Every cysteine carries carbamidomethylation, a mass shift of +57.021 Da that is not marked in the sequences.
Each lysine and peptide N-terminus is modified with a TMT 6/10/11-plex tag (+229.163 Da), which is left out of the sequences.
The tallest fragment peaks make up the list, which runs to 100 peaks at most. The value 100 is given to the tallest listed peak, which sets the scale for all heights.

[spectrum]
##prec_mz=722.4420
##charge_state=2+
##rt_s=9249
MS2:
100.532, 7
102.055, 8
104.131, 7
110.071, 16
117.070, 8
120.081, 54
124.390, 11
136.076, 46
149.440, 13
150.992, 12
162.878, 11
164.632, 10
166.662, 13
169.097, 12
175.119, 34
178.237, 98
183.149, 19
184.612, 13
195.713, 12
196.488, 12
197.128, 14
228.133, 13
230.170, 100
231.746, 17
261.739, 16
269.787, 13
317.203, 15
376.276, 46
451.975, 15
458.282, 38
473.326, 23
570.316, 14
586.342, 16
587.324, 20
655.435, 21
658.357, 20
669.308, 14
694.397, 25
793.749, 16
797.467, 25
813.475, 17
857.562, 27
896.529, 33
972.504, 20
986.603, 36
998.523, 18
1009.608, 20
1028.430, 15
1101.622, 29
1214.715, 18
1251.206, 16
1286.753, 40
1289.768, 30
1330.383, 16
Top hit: IDEPLVLFLR
Conf.: 0.99
Other candidates: none
Modified residues: only the fixed ones
Chemical formula: C66[13C]4H115N14[15N]O17
Error: -0.4 ppm
Intensity explained: 35%
Order not shown by the fragments: P4-L5, F8-L9
Marked peaks:
175.119 y1
857.562 y7
986.603 y8
1101.622 y9
458.282 b2
587.324 b3
797.467 b5
896.529 b6
1009.608 b7
102.055 immonium E
120.081 immonium F
230.170 intact tag

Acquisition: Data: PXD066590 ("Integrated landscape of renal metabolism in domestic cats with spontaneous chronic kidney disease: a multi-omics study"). In terms of species, the sample is from Felis catus. The sample: material: kidney cortex. Protein cleavage by trypsin. Instrument used: Orbitrap Fusion Lumos.